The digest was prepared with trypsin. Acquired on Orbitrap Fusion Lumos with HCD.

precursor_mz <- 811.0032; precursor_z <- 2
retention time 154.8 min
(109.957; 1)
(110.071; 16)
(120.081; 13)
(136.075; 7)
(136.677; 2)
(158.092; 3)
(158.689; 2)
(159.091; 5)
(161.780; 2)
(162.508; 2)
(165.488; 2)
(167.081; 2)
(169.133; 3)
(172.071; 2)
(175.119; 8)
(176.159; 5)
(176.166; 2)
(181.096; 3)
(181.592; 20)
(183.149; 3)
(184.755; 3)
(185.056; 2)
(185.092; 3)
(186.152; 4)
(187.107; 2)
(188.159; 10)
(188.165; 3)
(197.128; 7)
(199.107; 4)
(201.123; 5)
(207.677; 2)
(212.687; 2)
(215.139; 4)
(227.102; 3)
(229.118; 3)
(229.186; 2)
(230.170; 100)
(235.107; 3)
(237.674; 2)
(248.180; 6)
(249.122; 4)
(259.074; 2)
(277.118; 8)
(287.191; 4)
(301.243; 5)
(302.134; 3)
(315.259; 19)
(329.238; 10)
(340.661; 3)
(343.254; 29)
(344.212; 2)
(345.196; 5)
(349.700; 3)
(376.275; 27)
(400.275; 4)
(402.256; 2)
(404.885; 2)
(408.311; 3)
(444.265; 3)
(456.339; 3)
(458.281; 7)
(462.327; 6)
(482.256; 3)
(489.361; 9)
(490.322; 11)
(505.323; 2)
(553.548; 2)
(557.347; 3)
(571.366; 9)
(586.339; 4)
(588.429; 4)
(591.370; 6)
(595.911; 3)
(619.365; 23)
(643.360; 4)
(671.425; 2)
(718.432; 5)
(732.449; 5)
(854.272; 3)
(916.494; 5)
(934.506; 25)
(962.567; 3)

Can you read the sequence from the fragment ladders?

The precursor, m/z 811.0032 with charge state 2+, has neutral mass 1619.992 Da.

y series, C-terminal end first, starting from the mass of water plus a proton (19.018):
y1 376.275: +357.257 = K(+229.16)
y2 489.361: +113.086 = L/I
y3 588.429: +99.068 = V
Difference between MH+ and the last y ion: 1032.57 = a gap (residues unknown)

b series | from N-terminus | start H+ (1.007):
b1 343.254: +342.247 = L/I with the terminal +229.16
b2 490.322: +147.068 = F
b3 619.365: +129.043 = E
b4 732.449: +113.084 = L/I
b6 934.506: +202.057 = perhaps D + S (order unknown)

The complement of y 588.429 lies 99.07 from b 934.506: V

Combined: [+229.1629]-LFEL<202.057>VVLK[+229.1629]. These steps give only the mass of each gap. Read L as L or I.

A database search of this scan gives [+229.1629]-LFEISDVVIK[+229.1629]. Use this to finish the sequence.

202.057 Da is SD, whose residues add up to 202.059.
The peptide's calculated mass is 1619.990 Da.

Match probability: 99%
Labelled peaks: y1 = 376.275 | y2 = 489.361 | y3 = 588.429 | b1 = 343.254 | b2 = 490.322 | b3 = 619.365 | b4 = 732.449 | b6 = 934.506 | b6-H2O = 916.494 | a1 = 315.259 | a2 = 462.327 | a3 = 591.370 | internal SDV = 302.134 | F immonium = 120.081 | tag ion = 230.170